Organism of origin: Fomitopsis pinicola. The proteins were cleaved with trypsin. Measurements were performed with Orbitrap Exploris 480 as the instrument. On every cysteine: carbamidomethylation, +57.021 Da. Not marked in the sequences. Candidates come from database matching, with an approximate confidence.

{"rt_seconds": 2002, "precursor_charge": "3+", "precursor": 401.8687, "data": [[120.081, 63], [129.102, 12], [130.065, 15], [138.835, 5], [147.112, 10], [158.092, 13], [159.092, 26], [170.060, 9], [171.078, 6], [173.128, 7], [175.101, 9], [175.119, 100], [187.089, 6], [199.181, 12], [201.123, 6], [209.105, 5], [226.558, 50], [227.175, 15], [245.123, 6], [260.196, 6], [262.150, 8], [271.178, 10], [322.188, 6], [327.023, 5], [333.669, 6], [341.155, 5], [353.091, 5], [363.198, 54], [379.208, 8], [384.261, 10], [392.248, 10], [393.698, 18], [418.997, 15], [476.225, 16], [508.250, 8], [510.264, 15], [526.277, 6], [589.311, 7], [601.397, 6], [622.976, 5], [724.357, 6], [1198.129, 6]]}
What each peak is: 120.08 immonium F | 158.09 y1-NH3 | 159.09 immonium W | 175.12 y1 | 209.11 int(AH) | 245.12 y2-NH3 | 262.15 y2 | 322.19 b3 | 363.20 y3 | 379.21 b4 | 508.25 b5 | 510.26 y4
First choice: LAHGEWFTSR - 99%
Modifications: none | Formula: C55H78N16O15 | Calculated mass: 1202.5833 Da